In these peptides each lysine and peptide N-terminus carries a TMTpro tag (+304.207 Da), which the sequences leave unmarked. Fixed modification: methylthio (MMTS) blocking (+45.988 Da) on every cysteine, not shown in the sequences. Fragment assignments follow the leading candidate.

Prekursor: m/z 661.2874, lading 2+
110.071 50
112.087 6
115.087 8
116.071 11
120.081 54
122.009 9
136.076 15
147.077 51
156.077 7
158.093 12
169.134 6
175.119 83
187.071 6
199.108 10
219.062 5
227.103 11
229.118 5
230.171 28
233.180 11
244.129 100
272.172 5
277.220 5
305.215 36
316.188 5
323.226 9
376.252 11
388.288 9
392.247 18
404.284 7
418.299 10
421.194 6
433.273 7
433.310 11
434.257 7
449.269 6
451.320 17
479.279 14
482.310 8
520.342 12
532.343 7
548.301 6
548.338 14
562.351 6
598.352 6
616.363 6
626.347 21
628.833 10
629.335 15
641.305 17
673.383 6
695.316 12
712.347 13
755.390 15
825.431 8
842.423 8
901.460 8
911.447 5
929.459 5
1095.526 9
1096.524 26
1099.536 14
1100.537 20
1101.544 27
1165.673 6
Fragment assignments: 244.129 = y(2); 120.081 = Imm-F; 147.077 = y(1); 305.215 = intact tag; 626.347 = b(3); 392.247 = b(1); 755.390 = b(4); 479.279 = b(2); 227.103 = y(2)-NH3; 842.423 = b(5); 901.460 = a(6); 598.352 = a(3); 929.459 = b(6); 911.447 = b(6)-H2O
Putative IDs:
1. SSFESSCPQ (very strong)
Chemical formula: C48[13C]7H85N11[15N]2O20S2
Mass error: -3.7 ppm
Matched intensity: 36%
Backbone bonds with an ion: 8 of 8
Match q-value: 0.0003
Species: Homo sapiens
Peptide ends: one end was not made by the enzyme

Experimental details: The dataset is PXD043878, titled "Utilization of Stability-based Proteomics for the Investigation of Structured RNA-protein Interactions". organism=Homo sapiens. Digestion protease: trypsin. Instrument: Orbitrap Exploris 480 (fragmentation by HCD).